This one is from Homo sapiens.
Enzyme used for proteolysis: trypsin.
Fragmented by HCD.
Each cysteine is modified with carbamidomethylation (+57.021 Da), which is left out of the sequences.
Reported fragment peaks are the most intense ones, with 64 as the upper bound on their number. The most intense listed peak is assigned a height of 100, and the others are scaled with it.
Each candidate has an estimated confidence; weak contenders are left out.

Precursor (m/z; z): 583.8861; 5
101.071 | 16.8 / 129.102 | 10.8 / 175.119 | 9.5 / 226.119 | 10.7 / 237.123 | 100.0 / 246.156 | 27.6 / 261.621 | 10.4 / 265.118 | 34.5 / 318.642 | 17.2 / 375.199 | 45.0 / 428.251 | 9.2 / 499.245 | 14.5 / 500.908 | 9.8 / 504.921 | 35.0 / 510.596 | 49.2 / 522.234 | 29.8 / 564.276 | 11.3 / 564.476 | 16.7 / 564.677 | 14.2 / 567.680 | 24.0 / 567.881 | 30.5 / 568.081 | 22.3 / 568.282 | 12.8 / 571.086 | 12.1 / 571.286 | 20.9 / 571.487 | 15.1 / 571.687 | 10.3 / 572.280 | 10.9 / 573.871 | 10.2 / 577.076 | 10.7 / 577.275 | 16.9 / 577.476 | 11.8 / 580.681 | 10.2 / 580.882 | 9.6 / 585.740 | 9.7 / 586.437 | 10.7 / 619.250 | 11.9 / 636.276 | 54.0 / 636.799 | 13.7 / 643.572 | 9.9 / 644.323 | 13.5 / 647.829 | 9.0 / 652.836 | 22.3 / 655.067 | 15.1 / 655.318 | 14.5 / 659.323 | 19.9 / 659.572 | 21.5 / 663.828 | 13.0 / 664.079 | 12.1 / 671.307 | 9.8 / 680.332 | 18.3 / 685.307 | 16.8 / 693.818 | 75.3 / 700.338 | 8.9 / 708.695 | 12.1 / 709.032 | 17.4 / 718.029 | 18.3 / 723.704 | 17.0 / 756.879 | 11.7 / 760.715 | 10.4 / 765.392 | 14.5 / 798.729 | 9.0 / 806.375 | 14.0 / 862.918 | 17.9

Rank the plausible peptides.
- TYEEGLKHEANNPQLKEGLQNM[+15.9949]EAR (0.99)

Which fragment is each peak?
| m/z | ion |
|---|---|
| 101.07 | Imm-Q |
| 175.12 | y1 |
| 226.12 | int PQ |
| 237.12 | a2 |
| 246.16 | y2 |
| 261.62 | y4²⁺ |
| 265.12 | b2 |
| 318.64 | y5²⁺ |
| 375.20 | y3 |
| 428.25 | int EGLK |
| 510.60 | y13³⁺ |
| 522.23 | y4 |
| 571.09 | precursor-CH4SO⁵⁺ |
| 571.29 | precursor-CH4SO⁵⁺ M+1 |
| 571.49 | precursor-CH4SO⁵⁺ M+2 |
| 571.69 | precursor-CH4SO⁵⁺ M+3 |
| 572.28 | y5-CH4SO |
| 619.25 | y5-NH3 |
| 636.28 | y5 |
| 636.80 | b11²⁺ |
| 644.32 | y11-NH3²⁺ |
| 652.84 | y11²⁺ |
| 680.33 | b18³⁺ |
| 685.31 | b12-NH3²⁺ |
| 693.82 | b12²⁺ |
| 700.34 | y6-CH4SO |
| 718.03 | b19³⁺ |
| 756.88 | y13-NH3²⁺ |
| 760.72 | b20³⁺ |
| 765.39 | y13²⁺ |
| 798.73 | b21³⁺ |
| 806.38 | b14²⁺ |
| 862.92 | b15²⁺ |